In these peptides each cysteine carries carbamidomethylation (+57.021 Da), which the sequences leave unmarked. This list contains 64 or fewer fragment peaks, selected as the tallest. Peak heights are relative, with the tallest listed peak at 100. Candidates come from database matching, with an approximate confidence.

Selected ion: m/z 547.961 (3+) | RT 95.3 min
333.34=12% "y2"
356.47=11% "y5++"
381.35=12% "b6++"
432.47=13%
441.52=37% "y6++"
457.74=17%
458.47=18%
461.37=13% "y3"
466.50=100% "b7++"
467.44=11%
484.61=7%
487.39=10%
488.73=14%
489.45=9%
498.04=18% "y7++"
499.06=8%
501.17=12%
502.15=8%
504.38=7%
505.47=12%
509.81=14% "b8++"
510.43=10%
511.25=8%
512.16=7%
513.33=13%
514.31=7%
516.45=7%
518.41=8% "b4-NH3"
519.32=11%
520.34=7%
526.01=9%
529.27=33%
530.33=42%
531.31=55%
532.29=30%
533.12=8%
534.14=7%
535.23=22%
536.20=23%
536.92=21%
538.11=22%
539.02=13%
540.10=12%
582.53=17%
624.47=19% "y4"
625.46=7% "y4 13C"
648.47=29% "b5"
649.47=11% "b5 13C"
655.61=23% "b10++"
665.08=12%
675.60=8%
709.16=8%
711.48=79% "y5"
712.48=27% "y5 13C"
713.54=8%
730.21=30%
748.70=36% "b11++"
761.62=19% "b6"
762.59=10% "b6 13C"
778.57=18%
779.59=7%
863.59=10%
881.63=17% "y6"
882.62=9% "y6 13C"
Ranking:
#1 KYNELLK[Acetyl]SYQWK (90%)
Calculated monoisotopic mass: 1640.8562 Da
Matched intensity: 45%
Source protein: Clusterin (CLU, P10909)
Location: 340-351
Species: Homo sapiens
Measured neutral mass: 1640.861 Da
Stretches of unproven order: K1-L5

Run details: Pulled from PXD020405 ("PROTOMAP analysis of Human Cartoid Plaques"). Biological source: Homo sapiens. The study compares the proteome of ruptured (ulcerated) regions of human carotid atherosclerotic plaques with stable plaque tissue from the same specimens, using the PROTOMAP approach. Recorded for this sample: material: carotid atherosclerotic plaque tissue; clinical group: carotid atherosclerosis; method: SDS-PAGE in-gel tryptic digest, label-free LC-MS/MS; fraction: gel band 14. The digestion used trypsin. How were the ions fragmented? By CID. The fragment scans are low resolution (about ±0.5 m/z).